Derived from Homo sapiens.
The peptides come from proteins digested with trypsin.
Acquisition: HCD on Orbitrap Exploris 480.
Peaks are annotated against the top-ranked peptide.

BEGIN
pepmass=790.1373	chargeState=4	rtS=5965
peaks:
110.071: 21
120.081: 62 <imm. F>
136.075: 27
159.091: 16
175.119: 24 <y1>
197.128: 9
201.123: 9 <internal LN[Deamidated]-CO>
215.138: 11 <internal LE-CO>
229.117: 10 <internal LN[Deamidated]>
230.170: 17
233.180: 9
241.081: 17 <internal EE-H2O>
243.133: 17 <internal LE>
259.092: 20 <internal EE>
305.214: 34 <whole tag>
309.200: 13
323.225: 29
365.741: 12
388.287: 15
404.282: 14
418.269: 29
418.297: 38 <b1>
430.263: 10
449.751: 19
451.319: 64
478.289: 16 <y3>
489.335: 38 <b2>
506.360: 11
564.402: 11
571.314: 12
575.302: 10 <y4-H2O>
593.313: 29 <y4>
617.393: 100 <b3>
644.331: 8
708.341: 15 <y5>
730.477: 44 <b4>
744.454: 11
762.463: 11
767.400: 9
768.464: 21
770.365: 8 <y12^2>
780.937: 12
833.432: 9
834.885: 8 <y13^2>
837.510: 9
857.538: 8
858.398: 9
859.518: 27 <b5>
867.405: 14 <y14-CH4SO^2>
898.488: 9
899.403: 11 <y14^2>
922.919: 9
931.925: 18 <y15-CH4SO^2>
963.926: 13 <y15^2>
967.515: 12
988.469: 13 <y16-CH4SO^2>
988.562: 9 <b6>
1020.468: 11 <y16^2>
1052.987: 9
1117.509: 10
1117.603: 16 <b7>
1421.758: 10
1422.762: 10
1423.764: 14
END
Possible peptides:
* [TMTpro]-IAQLEEELEEEQSNM[Oxidation]ELLN[Deamidated]DRFR at M+1 (good)
PTMs: a TMTpro tag on the N-terminus, oxidation on M15 and deamidation on N19
Chemical formula: C127[13C]7H215N33[15N]2O50S
Theoretical neutral mass: 3155.5253 Da
Matched intensity: 55%
Bonds covered: 15 of 22
Protein: Myosin-10 (MYH10, P35580)
Species: Homo sapiens
Observed mass: 3156.520 Da (M+1 peak)
Stretches of unproven order: Q12-L18, R21-F22